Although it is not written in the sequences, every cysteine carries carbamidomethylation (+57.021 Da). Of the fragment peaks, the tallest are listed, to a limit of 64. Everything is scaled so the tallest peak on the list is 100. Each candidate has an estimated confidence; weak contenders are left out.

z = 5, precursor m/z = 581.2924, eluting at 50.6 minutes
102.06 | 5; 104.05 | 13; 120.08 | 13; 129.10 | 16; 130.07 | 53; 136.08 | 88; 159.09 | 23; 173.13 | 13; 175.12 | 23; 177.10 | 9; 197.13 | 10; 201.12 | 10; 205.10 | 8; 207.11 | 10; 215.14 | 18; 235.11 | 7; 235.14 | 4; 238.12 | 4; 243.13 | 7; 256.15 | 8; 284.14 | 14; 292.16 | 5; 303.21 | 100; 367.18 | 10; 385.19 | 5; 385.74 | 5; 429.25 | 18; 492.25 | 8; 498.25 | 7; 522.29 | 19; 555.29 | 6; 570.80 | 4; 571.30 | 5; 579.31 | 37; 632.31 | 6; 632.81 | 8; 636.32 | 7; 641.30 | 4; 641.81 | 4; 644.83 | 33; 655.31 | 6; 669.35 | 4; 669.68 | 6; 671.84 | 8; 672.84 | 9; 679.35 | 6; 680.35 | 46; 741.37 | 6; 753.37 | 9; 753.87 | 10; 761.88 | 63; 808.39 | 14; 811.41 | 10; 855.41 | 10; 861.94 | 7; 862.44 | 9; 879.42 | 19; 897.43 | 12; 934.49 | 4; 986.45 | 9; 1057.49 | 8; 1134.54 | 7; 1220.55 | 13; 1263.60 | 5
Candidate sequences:
#1 EIYKYEAPWTVYAMNWSVRPDKR | 0.99
Modifications: none
Formula: C135H196N34O36S
Precursor error: -0.6 ppm
Source protein: DDB1- and CUL4-associated factor 7 (DCAF7, P61962)
Location: 9-31
Precursor neutral mass: 2901.426 Da
Fragment annotation:
175.12 y1
303.21 y2
385.74 y6++
429.25 y7++
522.29 y8++
579.31 y9++
644.83 y10++
680.35 y11++
761.88 y12++
811.41 y13++
861.94 y14++
669.35 y16+++
243.13 b2
897.43 b7
570.80 y9-NH3++
636.32 y10-NH3++
671.84 y11-NH3++
753.37 y12-NH3++
679.35 b5-H2O
808.39 b6-H2O
879.42 b7-H2O
1263.60 b10-H2O
632.31 b10-H2O++
102.06 a1
215.14 a2
173.13 int(TV-CO)
201.12 int(TV)
207.11 int(YA-CO)
235.11 int(YA)
256.15 int(PW-CO)
284.14 int(PW)
292.16 int(YK)
367.18 int(PWT-H2O)
385.19 int(PWT)
492.25 int(KYEA)
104.05 imm M
136.08 imm Y
159.09 imm W
571.30 y9-NH3++ isotope
632.81 b10-H2O++ isotope
669.68 y16+++ isotope
753.87 y12-NH3++ isotope
862.44 y14++ isotope

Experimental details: The origin of the sample is Homo sapiens. Recorded for this sample: strain: HEK293T; medium: DMEM with 10% fetal calf serum and 2 mM glutamine; method: Q Exactive, HCD, label-free. The protease used was trypsin. Fragmentation used: HCD.